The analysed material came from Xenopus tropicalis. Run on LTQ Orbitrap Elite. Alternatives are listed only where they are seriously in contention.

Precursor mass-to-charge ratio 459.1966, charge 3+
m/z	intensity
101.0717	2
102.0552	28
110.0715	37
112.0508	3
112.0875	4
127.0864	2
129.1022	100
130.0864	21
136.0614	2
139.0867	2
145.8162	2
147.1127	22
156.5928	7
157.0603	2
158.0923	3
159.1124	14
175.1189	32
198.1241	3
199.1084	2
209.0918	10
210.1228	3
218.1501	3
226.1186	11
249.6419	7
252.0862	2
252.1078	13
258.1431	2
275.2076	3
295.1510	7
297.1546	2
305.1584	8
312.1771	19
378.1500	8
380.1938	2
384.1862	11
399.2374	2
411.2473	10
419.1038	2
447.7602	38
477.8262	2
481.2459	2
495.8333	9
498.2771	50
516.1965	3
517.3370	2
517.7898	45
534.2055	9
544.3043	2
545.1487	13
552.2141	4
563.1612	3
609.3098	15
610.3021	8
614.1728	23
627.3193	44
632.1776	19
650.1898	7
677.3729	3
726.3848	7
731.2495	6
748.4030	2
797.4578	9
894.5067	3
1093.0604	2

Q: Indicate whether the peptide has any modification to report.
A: Yes. Modification list: phosphorylation on S3.

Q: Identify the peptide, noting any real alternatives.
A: HNS(+79.97)GSSVESVHR
Match confidence: 0.95

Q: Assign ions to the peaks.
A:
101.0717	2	?
102.0552	28	immonium E
110.0715	37	immonium H
112.0508	3	?
112.0875	4	immonium R-17
127.0864	2	?
129.1022	100	?
130.0864	21	?
136.0614	2	?
139.0867	2	?
145.8162	2	?
147.1127	22	?
156.5928	7	y2^2
157.0603	2	?
158.0923	3	y1-17
159.1124	14	?
175.1189	32	y1
198.1241	3	?
199.1084	2	?
209.0918	10	?
210.1228	3	?
218.1501	3	?
226.1186	11	?
249.6419	7	y4^2
252.0862	2	?
252.1078	13	b2
258.1431	2	?
275.2076	3	?
295.1510	7	y2-17
297.1546	2	?
305.1584	8	y5-18^2
312.1771	19	y2
378.1500	8	b4-98
380.1938	2	?
384.1862	11	?
399.2374	2	?
411.2473	10	y3
419.1038	2	b3
447.7602	38	?
477.8262	2	?
481.2459	2	y4-17
495.8333	9	?
498.2771	50	y4
516.1965	3	?
517.3370	2	?
517.7898	45	?
534.2055	9	?
544.3043	2	?
545.1487	13	b5-18
552.2141	4	b6-98
563.1612	3	b5
609.3098	15	y5-18
610.3021	8	y5-17
614.1728	23	?
627.3193	44	y5
632.1776	19	b6-18
650.1898	7	b6
677.3729	3	?
726.3848	7	y6
731.2495	6	b7-18
748.4030	2	?
797.4578	9	?
894.5067	3	?
1093.0604	2	?

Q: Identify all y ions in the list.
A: y1, y2, y3, y4, y5 and y6.